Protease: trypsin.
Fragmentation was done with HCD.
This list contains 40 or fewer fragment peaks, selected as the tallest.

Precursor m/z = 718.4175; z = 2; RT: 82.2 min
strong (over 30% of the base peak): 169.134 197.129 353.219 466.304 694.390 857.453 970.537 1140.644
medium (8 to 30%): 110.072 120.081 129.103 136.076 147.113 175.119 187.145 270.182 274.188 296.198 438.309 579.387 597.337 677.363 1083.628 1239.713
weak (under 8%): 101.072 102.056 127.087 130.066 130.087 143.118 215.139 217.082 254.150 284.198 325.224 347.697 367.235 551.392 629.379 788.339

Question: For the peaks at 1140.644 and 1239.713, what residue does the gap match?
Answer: Gap: 99.069 | Match: valine (V) | Residue mass: 99.068

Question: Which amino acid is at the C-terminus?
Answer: R (arginine).

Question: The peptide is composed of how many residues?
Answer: A total of 13 residues.

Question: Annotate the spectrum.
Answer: 175.119 -> y1+, 274.188 -> y2+, 597.337 -> y5+, 694.390 -> y6+, 347.697 -> y6++, 857.453 -> y7+, 970.537 -> y8+, 1083.628 -> y9+, 1140.644 -> y10+, 1239.713 -> y11+, 197.129 -> b2+, 296.198 -> b3+, 353.219 -> b4+, 466.304 -> b5+, 579.387 -> b6+, 677.363 -> y6-NH3+, 169.134 -> a2+, 325.224 -> a4+, 438.309 -> a5+, 551.392 -> a6+, 270.182 -> int VGI, 284.198 -> int GII, 102.056 -> imm. E, 136.076 -> imm. Y

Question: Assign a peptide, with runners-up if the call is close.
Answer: PVVGIIYPPPEVR 99%